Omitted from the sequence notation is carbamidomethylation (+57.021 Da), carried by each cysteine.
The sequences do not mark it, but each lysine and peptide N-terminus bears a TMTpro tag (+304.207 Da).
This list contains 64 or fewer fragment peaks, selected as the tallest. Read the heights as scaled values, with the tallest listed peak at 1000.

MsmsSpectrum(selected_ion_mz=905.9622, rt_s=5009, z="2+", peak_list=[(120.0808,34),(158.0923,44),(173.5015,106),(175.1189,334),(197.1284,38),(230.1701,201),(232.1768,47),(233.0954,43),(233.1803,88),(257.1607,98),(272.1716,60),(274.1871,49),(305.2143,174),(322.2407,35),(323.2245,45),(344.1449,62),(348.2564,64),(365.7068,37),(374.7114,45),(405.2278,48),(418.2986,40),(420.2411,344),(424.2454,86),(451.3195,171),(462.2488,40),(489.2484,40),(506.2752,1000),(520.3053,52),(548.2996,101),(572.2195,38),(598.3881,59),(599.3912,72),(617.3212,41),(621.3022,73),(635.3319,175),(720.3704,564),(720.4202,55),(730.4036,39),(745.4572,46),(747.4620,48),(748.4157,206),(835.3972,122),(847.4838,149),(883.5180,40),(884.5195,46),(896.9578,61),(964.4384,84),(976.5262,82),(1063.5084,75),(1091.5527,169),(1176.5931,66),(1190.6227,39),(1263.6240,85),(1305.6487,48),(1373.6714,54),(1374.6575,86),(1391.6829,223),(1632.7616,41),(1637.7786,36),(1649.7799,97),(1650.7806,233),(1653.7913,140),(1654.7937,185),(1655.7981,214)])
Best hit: DQSLVEDVDTMVR
Confidence: 99%
Lower-ranked matches: n/a
PTMs: only the fixed ones | Monoisotopic mass: 1809.9103 Da | Precursor error: -0.3 ppm | Explained intensity: 67% | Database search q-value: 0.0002 | Order not fixed by the main ion series: none
Identified fragments: 158.09 y1-NH3+; 175.12 y1+; 233.10 internal TM; 257.16 y2-NH3+; 274.19 y2+; 305.21 whole tag; 344.14 internal VED; 405.23 y3+; 420.24 b1+; 489.25 y4-NH3+; 506.28 y4+; 520.31 a2+; 548.30 b2+; 617.32 b3-H2O+; 621.30 y5+; 635.33 b3+; 720.37 y6+; 720.42 a4+; 730.40 b4-H2O+; 748.42 b4+; 835.40 y7+; 847.48 b5+; 896.96 precursor-H2O++; 964.44 y8+; 976.53 b6+; 1063.51 y9+; 1091.55 b7+; 1176.59 y10+; 1190.62 b8+; 1263.62 y11+; 1305.65 b9+; 1373.67 y12-H2O+; 1374.66 y12-NH3+; 1391.68 y12+

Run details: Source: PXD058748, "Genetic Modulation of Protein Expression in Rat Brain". The biological material was derived from Rattus norvegicus. Sample details: material: whole brain. The proteins were cleaved with trypsin. MS/MS on Orbitrap Fusion, fragmentation by HCD.